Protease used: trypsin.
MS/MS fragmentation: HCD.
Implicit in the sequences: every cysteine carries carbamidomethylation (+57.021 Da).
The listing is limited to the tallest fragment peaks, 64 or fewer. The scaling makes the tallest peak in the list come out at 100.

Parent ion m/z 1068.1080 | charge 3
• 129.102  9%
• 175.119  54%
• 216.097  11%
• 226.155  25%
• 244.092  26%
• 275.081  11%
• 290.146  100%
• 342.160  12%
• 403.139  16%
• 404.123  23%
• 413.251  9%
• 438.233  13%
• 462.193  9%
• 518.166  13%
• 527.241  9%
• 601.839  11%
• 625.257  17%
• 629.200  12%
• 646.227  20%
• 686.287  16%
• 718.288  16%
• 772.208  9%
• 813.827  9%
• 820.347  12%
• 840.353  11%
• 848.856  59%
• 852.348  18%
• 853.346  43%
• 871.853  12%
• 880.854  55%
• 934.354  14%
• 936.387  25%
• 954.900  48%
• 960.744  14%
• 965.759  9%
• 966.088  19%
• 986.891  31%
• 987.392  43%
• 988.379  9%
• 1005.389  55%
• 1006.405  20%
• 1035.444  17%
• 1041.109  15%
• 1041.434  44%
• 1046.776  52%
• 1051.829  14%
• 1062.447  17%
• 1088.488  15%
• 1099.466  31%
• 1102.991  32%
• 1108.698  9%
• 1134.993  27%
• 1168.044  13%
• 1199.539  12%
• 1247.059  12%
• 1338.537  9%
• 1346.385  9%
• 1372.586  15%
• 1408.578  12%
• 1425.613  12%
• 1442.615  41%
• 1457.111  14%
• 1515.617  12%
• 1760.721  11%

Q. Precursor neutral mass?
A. (m/z − 1.00728) × 3 = 3201.302 Da.

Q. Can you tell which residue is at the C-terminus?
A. R, arginine.

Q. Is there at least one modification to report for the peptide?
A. Yes - oxidation on M23.

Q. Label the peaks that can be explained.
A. 175.119 [y1], 290.146 [y2], 462.193 [y4], 625.257 [y5], 853.346 [y8], 718.288 [y14(2+)], 852.348 [y18(2+)], 1760.721 [y19], 880.854 [y19(2+)], 986.891 [y21(2+)], 1099.466 [y23(2+)], 1134.993 [y24(2+)], 244.092 [b2], 404.123 [b3], 518.166 [b4], 646.227 [b5], 934.354 [b7], 1005.389 [b8], 1442.615 [b12], 1457.111 [b29(2+)], 686.287 [y14-CH4SO(2+)], 820.347 [y18-CH4SO(2+)], 848.856 [y19-CH4SO(2+)], 871.853 [y19-H2O(2+)], 954.900 [y21-CH4SO(2+)], 1102.991 [y24-CH4SO(2+)], 629.200 [b5-NH3], 987.392 [b8-H2O], 216.097 [a2], 1046.776 [parent-CH4SO(3+)], 1062.447 [parent-NH3(3+)], 226.155 [PK internal], 275.081 [CN internal], 403.139 [CNQ internal], 438.233 [PKPD internal]

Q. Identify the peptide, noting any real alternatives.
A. NECNQCKAPKPDGPGGGPGGSHM(+15.99)GGNYGDDR
Probability: 99%

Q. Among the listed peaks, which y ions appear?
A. y1, y2, y4, y5, y8, y14, y18, y19, y21, y23 and y24.

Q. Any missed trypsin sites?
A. 1 missed, following K7.

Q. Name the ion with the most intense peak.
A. m/z 290.146, ion y2, the last 2 residues (DR), charge 1+.

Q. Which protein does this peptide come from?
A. RNA-binding protein FUS (FUS, P35637), residues 442 to 472.